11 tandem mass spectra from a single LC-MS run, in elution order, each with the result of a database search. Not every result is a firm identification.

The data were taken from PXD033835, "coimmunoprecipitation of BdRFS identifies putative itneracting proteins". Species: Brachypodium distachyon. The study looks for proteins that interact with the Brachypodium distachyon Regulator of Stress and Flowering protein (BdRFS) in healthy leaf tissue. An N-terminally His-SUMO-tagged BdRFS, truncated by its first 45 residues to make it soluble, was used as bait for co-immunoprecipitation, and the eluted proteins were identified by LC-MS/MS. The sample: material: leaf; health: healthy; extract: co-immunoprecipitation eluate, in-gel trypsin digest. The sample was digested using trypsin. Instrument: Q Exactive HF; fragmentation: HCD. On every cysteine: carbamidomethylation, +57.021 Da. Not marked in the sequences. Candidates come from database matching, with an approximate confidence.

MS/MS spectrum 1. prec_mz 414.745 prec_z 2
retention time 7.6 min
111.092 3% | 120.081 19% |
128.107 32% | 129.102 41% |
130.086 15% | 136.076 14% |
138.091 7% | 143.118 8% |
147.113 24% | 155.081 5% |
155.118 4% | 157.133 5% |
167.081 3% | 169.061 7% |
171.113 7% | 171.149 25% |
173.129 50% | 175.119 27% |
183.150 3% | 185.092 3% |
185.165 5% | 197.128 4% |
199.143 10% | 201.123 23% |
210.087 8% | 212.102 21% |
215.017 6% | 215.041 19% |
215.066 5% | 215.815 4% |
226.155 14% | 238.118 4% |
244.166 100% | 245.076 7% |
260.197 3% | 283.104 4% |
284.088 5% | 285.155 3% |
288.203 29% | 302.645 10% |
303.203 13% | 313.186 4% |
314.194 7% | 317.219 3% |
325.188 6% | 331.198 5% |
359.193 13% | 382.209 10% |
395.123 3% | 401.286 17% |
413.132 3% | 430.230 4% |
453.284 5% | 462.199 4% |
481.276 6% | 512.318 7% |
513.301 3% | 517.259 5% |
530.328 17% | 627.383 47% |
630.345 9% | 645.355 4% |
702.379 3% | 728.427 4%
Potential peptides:
  VVISAPS[+27.9949]K (confidence 0.30)
  other (confidence 0.70)
Precursor neutral mass: 827.475 Da
Peak assignments:
- 147.113: y1
- 359.193: y3
- 430.230: y4
- 517.259: y5
- 630.345: y6
- 199.143: b2
- 129.102: y1-H2O
- 130.086: y1-NH3
- 171.149: a2

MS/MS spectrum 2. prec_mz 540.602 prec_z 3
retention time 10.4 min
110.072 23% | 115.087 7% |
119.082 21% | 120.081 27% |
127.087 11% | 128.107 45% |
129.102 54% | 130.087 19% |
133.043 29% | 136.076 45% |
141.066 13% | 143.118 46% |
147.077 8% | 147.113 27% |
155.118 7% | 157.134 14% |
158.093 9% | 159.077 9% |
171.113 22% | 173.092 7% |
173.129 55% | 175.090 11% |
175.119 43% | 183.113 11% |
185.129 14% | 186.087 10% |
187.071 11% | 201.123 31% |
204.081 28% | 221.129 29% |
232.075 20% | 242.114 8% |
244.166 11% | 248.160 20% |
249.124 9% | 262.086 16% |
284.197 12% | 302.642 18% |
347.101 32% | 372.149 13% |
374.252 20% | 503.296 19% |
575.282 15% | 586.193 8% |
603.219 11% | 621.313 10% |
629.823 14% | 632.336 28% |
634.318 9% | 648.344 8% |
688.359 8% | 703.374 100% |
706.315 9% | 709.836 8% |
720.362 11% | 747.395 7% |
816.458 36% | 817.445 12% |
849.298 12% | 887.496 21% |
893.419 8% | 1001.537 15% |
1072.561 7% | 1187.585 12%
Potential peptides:
  VTCADANAIAEEARK selected as M+1 (confidence 0.99)
Precursor neutral mass: 1618.784 Da (M+1 peak); Order taken from the database: V1-T2, A4-A6, A13-R14
Peak assignments:
- 147.113: y1
- 374.252: y3
- 503.296: y4
- 632.336: y5
- 703.374: y6
- 816.458: y7
- 887.496: y8
- 1001.537: y9
- 629.823: y12 2+
- 709.836: y13 2+
- 201.123: b2
- 129.102: y1-H2O
- 130.087: y1-NH3
- 621.313: y12-NH3 2+
- 183.113: b2-H2O
- 173.129: a2
- 347.101: internal-CAD
- 372.149: internal-ADAN
- 133.043: immonium C(cam)

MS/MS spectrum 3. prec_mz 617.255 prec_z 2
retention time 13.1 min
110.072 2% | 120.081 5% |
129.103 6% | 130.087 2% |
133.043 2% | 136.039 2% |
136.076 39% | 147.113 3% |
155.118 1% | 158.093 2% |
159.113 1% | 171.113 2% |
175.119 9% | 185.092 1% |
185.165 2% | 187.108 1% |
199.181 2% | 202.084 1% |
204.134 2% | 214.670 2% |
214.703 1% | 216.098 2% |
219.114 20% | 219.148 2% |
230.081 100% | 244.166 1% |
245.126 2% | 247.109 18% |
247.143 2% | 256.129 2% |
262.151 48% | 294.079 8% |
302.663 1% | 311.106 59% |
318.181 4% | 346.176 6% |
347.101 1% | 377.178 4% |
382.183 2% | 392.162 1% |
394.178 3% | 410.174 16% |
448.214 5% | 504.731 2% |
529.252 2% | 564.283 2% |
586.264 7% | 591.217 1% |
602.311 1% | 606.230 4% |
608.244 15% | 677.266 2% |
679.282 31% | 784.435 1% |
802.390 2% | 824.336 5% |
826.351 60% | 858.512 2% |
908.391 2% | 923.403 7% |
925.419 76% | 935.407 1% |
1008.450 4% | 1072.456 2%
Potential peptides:
  YM[+15.9949]VFACS[-18.0106]DSR (confidence 0.85)
  YM[+15.9949]VFACSD[-18.0106]SR (confidence 0.05)
The fragments leave the site open.
Precursor neutral mass: 1232.495 Da; Order taken from the database: Y1-M2, C6-S7
Peak assignments for the first candidate:
- 175.119: y1
- 262.151: y2
- 377.178: y3
- 606.230: y5
- 677.266: y6
- 824.336: y7
- 923.403: y8
- 311.106: b2
- 410.174: b3
- 158.093: y1-NH3
- 245.126: y2-NH3
- 247.109: b2-CH4SO
- 346.176: b3-CH4SO
- 392.162: b3-H2O
- 564.283: b5-CH4SO
- 382.183: a3
- 608.244: p-H2O 2+
- 318.181: internal-VFA
- 394.178: internal-M[+15.9949]VF
- 120.081: immonium F
- 133.043: immonium C(cam)
- 136.076: immonium Y

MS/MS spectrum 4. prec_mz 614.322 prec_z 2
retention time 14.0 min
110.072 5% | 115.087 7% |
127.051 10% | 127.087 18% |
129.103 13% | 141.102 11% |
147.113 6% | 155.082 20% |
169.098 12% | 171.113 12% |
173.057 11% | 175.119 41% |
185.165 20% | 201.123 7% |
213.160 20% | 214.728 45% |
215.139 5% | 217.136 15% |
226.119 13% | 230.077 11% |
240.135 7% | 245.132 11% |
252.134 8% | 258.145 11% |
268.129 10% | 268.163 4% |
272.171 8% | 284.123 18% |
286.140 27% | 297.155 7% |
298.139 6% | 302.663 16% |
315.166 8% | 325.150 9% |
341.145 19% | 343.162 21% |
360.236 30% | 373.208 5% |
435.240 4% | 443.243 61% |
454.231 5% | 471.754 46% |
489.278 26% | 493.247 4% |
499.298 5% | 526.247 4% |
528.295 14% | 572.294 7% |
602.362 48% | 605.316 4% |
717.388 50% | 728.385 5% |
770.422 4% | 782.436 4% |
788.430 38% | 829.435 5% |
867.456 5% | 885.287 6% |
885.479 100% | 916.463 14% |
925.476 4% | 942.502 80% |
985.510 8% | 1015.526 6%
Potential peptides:
  GDLGPADLEGKR (confidence 0.99)
Precursor neutral mass: 1226.629 Da; Peptide ends: one end was not made by the enzyme; Order taken from the database: G1-D2, G10-K11
Peak assignments:
- 175.119: y1
- 360.236: y3
- 489.278: y4
- 602.362: y5
- 717.388: y6
- 788.430: y7
- 885.479: y8
- 443.243: y8 2+
- 942.502: y9
- 471.754: y9 2+
- 528.295: y10 2+
- 173.057: b2
- 286.140: b3
- 343.162: b4
- 770.422: y7-H2O
- 925.476: y9-NH3
- 268.129: b3-H2O
- 325.150: b4-H2O
- 258.145: a3
- 315.166: a4
- 605.316: p-H2O 2+
- 127.087: internal-GP-CO
- 141.102: internal-PA-CO
- 155.082: internal-GP
- 169.098: internal-PA
- 171.113: internal-LG
- 226.119: internal-GPA
- 284.123: internal-PAD
- 341.145: internal-GPAD
- 526.247: internal-PADLE

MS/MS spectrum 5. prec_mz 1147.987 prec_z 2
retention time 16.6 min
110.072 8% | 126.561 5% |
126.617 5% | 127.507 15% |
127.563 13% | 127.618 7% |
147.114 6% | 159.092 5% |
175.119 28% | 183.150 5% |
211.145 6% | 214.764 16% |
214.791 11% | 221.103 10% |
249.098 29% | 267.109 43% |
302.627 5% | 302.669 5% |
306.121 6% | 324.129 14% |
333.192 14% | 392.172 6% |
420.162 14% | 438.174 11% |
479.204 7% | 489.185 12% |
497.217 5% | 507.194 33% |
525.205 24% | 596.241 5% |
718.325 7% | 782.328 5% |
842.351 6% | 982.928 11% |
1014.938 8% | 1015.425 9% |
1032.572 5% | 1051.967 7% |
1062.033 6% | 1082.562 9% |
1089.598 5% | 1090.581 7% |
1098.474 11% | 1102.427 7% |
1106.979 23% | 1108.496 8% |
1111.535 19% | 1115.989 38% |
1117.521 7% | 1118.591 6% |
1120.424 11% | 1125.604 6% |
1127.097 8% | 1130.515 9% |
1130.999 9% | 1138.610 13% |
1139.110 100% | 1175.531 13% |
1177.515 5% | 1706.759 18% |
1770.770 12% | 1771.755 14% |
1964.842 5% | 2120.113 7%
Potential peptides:
  EHGNSPGYYDGRYW[+31.9898]TM[+15.9949]WK (confidence 0.35)
  other (confidence 0.65)
Precursor neutral mass: 2293.959 Da
Peak assignments:
- 147.114: y1
- 333.192: y2
- 1175.531: y8
- 1770.770: y13
- 1014.938: y16 2+
- 267.109: b2
- 324.129: b3
- 438.174: b4
- 525.205: b5
- 842.351: b8
- 1120.424: b10
- 782.328: y5-NH3
- 1111.535: y8-CH4SO
- 1706.759: y13-CH4SO
- 982.928: y16-CH4SO 2+
- 249.098: b2-H2O
- 306.121: b3-H2O
- 420.162: b4-H2O
- 507.194: b5-H2O
- 1102.427: b10-H2O
- 1115.989: p-CH4SO 2+
- 110.072: immonium H
- 159.092: immonium W

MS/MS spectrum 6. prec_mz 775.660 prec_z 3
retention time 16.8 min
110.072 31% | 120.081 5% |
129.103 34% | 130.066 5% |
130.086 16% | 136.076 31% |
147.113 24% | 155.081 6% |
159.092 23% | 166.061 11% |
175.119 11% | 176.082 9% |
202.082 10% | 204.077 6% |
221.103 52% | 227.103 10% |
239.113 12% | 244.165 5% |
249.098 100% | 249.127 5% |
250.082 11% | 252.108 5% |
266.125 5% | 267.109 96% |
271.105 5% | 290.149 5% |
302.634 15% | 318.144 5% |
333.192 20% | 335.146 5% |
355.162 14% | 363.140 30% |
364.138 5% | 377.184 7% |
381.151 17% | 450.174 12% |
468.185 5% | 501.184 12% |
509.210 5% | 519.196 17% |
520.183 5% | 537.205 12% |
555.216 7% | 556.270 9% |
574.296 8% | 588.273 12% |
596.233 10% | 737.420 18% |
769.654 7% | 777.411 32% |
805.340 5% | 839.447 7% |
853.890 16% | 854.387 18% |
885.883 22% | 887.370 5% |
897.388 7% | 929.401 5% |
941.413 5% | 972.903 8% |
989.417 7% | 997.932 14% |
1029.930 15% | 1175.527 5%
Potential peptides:
  EHNSSPGYYDGRYW[+31.9898]TM[+15.9949]WK (confidence 0.35)
  other (confidence 0.65)
Precursor neutral mass: 2323.958 Da
Peak assignments:
- 147.113: y1
- 333.192: y2
- 1175.527: y8
- 588.273: y8 2+
- 885.883: y13 2+
- 929.401: y14 2+
- 972.903: y15 2+
- 1029.930: y16 2+
- 267.109: b2
- 381.151: b3
- 468.185: b4
- 555.216: b5
- 129.103: y1-H2O
- 130.086: y1-NH3
- 556.270: y8-CH4SO 2+
- 997.932: y16-CH4SO 2+
- 249.098: b2-H2O
- 363.140: b3-H2O
- 450.174: b4-H2O
- 537.205: b5-H2O
- 509.210: b9-H2O 2+
- 239.113: a2
- 769.654: p-H2O 3+
- 155.081: internal-PG
- 202.082: internal-NS
- 252.108: internal-HN
- 318.144: internal-PGY
- 596.233: internal-PGYYD
- 110.072: immonium H
- 136.076: immonium Y
- 159.092: immonium W

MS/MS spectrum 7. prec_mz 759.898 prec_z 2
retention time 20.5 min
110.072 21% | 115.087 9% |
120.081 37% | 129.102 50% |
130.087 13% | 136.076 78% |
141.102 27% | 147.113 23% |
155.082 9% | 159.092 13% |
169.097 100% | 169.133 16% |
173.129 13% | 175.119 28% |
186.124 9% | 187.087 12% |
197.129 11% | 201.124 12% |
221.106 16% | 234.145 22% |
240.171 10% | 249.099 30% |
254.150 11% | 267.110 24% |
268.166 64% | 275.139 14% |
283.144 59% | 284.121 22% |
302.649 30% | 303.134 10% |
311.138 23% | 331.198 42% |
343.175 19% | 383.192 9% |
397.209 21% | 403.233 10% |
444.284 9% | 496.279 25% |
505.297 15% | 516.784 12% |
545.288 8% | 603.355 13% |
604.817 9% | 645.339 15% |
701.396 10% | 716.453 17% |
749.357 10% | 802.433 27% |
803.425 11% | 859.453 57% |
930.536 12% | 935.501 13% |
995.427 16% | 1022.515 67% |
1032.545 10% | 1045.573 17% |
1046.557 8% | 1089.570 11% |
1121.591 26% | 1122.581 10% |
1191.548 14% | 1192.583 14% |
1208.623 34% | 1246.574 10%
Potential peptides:
  LDPAVYGPAESALSK selected as M+1 (confidence 0.99)
Precursor neutral mass: 1517.781 Da (M+1 peak); Order taken from the database: L1-D2, P3-A4, P8-E10, S11-L13
Peak assignments:
- 147.113: y1
- 234.145: y2
- 505.297: y5
- 802.433: y8
- 859.453: y9
- 1022.515: y10
- 1121.591: y11
- 645.339: y13 2+
- 397.209: b4
- 496.279: b5
- 129.102: y1-H2O
- 130.087: y1-NH3
- 201.124: a2
- 268.166: internal-PAV
- 383.192: internal-DPAV
- 136.076: immonium Y

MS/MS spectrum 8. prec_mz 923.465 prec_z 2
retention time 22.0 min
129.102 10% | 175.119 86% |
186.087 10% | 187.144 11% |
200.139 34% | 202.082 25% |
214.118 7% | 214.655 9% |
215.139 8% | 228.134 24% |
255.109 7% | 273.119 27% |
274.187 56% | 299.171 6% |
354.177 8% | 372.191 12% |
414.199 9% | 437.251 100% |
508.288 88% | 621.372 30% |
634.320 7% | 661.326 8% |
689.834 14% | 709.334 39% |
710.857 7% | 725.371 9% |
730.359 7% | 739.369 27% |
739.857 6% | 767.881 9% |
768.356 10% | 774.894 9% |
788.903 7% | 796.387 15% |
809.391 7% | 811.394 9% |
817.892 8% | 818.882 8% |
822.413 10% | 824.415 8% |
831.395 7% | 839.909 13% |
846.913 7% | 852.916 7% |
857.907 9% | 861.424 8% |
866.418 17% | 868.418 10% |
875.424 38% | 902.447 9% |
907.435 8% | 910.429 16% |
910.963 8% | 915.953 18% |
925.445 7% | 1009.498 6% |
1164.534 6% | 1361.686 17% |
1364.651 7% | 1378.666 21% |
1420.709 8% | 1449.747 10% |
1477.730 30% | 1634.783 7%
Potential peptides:
  NIADAPTNVQLPGMYNK (confidence 0.85)
  other (confidence 0.15)
Precursor neutral mass: 1844.915 Da; Peptide ends: one end was not made by the enzyme; Order taken from the database: N1-I2, P6-Q10, P12-K17
Peak assignments:
- 709.334: y6
- 822.413: y7
- 1361.686: y12
- 228.134: b2
- 299.171: b3
- 414.199: b4
- 129.102: y1-H2O
- 200.139: a2

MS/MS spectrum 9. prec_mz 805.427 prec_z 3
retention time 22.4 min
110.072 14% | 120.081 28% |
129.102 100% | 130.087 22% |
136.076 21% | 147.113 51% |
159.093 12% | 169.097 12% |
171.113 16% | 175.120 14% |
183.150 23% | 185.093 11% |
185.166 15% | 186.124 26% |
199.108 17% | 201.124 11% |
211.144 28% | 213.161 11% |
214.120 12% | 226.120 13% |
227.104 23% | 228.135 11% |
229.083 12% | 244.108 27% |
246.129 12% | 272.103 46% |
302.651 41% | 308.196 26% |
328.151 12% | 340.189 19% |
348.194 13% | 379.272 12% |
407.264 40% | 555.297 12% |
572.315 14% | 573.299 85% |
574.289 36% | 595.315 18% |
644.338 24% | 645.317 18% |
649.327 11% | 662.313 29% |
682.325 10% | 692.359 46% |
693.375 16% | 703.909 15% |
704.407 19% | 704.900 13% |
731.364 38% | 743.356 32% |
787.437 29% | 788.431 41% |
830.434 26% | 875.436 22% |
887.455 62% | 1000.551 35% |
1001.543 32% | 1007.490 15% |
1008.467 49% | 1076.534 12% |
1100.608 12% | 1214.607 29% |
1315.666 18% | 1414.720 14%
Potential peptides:
  SKYN[+0.9840]QGSEIPPLVIGVSAPQGSGK (confidence 0.45)
  SKYNQ[+0.9840]GSEIPPLVIGVSAPQGSGK (confidence 0.40)
  other (confidence 0.15)
The fragments leave the site open.
Precursor neutral mass: 2413.259 Da
Peak assignments for the first candidate:
- 147.113: y1
- 348.194: y4
- 573.299: y6
- 644.338: y7
- 731.364: y8
- 830.434: y9
- 887.455: y10
- 1000.551: y11
- 703.909: y15 2+
- 1008.467: b9
- 1315.666: b12
- 1414.720: b13
- 129.102: y1-H2O
- 130.087: y1-NH3
- 186.124: y2-H2O
- 555.297: y6-H2O
- 199.108: b2-NH3
- 649.327: b12-H2O 2+
- 308.196: internal-IPP
- 340.189: internal-EIP
- 407.264: internal-PPLV
- 136.076: immonium Y
- 704.407: y15 2+ iso1

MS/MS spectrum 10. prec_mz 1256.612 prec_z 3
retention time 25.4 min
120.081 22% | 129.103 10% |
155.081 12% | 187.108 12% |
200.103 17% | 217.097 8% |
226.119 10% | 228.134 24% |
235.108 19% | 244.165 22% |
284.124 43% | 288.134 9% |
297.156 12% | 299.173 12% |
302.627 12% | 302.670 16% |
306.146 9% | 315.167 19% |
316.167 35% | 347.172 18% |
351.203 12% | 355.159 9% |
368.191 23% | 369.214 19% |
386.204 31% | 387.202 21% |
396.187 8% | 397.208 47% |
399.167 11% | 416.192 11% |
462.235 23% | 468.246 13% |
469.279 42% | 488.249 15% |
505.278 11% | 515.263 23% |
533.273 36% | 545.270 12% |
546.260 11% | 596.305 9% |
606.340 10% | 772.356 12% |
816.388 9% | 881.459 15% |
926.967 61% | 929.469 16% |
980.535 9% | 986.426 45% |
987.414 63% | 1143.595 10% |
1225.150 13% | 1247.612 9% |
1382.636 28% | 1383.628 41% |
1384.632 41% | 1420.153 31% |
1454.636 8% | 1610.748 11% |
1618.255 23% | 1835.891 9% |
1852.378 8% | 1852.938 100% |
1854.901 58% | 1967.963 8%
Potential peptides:
  FSVQAPGEIPYN[+0.9840]GIYYDPPEEEKYVFQHPQPK (confidence 0.85)
  other (confidence 0.15)
Precursor neutral mass: 3766.814 Da; Order taken from the database: F1-S2, V3-Q4, P6-E8, P10-Y16, P18-K23, F26-Q27, P29-Q30, P31-K32
Peak assignments:
- 244.165: y2
- 469.279: y4
- 606.340: y5
- 881.459: y7
- 980.535: y8
- 1143.595: y9
- 1852.938: y15
- 926.967: y15 2+
- 1967.963: y16
- 1420.153: y23 2+
- 1618.255: y27 2+
- 235.108: b2
- 462.235: b4
- 533.273: b5
- 816.388: b8
- 929.469: b9
- 129.103: y1-H2O
- 1835.891: y15-NH3
- 217.097: b2-H2O
- 316.167: b3-H2O
- 515.263: b5-H2O
- 505.278: a5
- 226.119: internal-APG
- 284.124: internal-PGE
- 297.156: internal-QAP
- 299.173: internal-VQA
- 315.167: internal-SVQ
- 355.159: internal-APGE
- 386.204: internal-SVQA
- 397.208: internal-PGEI
- 546.260: internal-PYN[+0.9840]GI
- 120.081: immonium F

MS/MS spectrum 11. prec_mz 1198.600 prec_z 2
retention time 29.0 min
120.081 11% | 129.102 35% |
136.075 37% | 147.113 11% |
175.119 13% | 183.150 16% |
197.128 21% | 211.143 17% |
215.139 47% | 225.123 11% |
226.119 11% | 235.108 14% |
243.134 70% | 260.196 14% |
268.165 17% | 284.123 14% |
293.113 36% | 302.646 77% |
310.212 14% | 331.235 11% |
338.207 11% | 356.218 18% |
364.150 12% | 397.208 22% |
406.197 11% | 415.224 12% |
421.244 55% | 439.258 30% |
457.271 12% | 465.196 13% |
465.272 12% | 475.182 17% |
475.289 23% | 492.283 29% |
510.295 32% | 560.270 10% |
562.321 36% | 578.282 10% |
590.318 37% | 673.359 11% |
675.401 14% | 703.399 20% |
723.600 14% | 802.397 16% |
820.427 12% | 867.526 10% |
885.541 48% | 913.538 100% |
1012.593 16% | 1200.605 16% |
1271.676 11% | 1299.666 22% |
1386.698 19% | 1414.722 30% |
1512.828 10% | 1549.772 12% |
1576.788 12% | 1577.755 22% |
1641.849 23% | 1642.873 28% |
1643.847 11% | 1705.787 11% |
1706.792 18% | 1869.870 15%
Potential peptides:
  ELLTAYEYNGDDVPIIS[+27.9949]GSALK (confidence 0.85)
  other (confidence 0.15)
Precursor neutral mass: 2395.185 Da; Order taken from the database: E1-L2, A5-E7, Y8-N9, G10-D12, P14-I15, G18-S19
Peak assignments:
- 147.113: y1
- 260.196: y2
- 331.235: y3
- 475.289: y5
- 590.318: y6
- 703.399: y7
- 913.538: y9
- 1012.593: y10
- 1299.666: y13
- 1576.788: y15
- 243.134: b2
- 356.218: b3
- 457.271: b4
- 129.102: y1-H2O
- 225.123: b2-H2O
- 338.207: b3-H2O
- 439.258: b4-H2O
- 510.295: b5-H2O
- 673.359: b6-H2O
- 802.397: b7-H2O
- 215.139: a2
- 310.212: internal-VPI
- 364.150: internal-AYE
- 465.196: internal-TAYE
- 136.075: immonium Y